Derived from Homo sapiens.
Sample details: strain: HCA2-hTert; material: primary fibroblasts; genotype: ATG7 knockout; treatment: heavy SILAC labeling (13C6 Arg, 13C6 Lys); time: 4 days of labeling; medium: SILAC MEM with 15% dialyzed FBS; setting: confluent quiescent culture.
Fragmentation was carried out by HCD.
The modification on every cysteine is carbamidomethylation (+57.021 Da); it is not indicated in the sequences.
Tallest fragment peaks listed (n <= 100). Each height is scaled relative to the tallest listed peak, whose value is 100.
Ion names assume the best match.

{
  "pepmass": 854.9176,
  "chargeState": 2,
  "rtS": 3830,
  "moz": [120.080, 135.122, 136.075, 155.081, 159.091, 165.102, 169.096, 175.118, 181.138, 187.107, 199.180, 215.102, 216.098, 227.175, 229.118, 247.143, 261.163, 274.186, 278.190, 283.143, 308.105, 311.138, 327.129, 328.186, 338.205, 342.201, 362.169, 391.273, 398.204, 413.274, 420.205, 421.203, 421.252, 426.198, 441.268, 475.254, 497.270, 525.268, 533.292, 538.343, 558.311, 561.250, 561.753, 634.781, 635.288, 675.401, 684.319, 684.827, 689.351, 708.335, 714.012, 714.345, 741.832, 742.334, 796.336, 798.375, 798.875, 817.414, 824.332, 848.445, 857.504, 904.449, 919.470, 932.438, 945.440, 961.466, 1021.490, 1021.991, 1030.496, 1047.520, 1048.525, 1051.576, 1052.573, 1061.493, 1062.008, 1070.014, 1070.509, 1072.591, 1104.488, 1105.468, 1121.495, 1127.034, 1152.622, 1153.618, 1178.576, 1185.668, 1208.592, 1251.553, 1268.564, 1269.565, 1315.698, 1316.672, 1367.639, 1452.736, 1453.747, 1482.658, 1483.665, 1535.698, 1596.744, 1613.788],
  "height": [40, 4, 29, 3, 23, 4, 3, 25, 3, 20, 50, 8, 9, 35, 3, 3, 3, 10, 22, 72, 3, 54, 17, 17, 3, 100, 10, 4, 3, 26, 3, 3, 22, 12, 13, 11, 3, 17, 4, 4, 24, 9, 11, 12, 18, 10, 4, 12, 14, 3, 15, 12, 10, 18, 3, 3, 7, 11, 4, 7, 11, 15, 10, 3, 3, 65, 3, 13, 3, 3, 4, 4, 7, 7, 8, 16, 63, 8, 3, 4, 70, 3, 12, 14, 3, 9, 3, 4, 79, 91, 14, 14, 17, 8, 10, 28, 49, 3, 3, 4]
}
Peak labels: 175.118 (y1) | 274.186 (y2) | 421.252 (y3) | 558.311 (y4) | 689.351 (y5) | 817.414 (y6) | 904.449 (y7) | 961.466 (y8) | 1121.495 (y9) | 561.250 (y9^2) | 1268.564 (y10) | 634.781 (y10^2) | 1367.639 (y11) | 684.319 (y11^2) | 1482.658 (y12) | 741.832 (y12^2) | 798.375 (y13^2) | 227.175 (b2) | 342.201 (b3) | 441.268 (b4) | 199.180 (a2) | 413.274 (a4) | 187.107 (DV-28 internal) | 215.102 (DV internal) | 216.098 (SQ internal) | 229.118 (LD internal) | 247.143 (VF internal) | 308.105 (FC internal) | 328.186 (LDV internal) | 362.169 (DVF internal) | 475.254 (LDVF internal) | 120.080 (imm F) | 561.753 (y9^2 iso1) | 635.288 (y10^2 iso1) | 1269.565 (y10 iso1) | 1483.665 (y12 iso1)
Assignment: ILDVFCGSQMHFVR (firm, 99%)
PTMs: only the fixed ones | Formula: C76H117N21O20S2 | Calculated monoisotopic mass: 1707.8225 Da | Precursor error: -1.1 ppm | Bond coverage: 13 of 13 | Protein match: Glucose-6-phosphate 1-dehydrogenase (G6PD, P11413) | Species: Homo sapiens | Neutral mass: 1707.821 Da | Residues whose order the peaks leave open: none